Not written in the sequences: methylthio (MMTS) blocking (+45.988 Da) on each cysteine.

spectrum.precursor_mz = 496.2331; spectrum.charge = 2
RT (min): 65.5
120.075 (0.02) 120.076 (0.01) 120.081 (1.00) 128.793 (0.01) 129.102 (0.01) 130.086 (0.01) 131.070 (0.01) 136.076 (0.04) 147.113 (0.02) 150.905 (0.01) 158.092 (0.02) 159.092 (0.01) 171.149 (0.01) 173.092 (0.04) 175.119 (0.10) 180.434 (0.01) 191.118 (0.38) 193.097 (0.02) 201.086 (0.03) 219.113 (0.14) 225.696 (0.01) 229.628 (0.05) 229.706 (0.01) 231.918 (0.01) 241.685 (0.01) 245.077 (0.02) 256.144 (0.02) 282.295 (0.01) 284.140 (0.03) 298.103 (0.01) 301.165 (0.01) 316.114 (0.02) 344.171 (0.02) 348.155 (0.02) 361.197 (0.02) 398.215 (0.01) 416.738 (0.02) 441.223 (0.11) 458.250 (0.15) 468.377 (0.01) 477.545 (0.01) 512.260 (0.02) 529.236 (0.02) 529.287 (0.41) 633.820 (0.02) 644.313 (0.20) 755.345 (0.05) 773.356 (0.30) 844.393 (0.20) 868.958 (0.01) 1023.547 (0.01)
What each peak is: 120.081 = immonium F, 158.092 = y1-NH3, 159.092 = immonium W, 173.092 = AE-CO internal, 175.119 = y1, 191.118 = a2, 201.086 = AE internal, 219.113 = b2, 245.077 = ED internal, 256.144 = PW-CO internal, 284.140 = PW internal, 298.103 = AED-H2O internal, 316.114 = AED internal, 344.171 = y2-NH3, 348.155 = b3, 361.197 = y2, 441.223 = y3-NH3, 458.250 = y3, 512.260 = y4-NH3, 529.287 = y4, 644.313 = y5, 755.345 = y6-H2O, 773.356 = y6, 844.393 = y7
Rank 1: FAEDAPWR
Assignment confidence: 0.99
Molecular formula: C46H62N12O13 | Calculated monoisotopic mass: 990.4559 Da | Error: -4.3 ppm | Cleavages seen: 7 of 7 | Source protein: Uncharacterized protein (AXG93_3017s1120, A0A176WJ18) | Precursor neutral mass: 990.452 Da | Order not fixed by the main ion series: none

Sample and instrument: Organism: Marchantia polymorpha. Protein cleavage by trypsin. Precursors were fragmented using HCD; instrument: Orbitrap Exploris 480.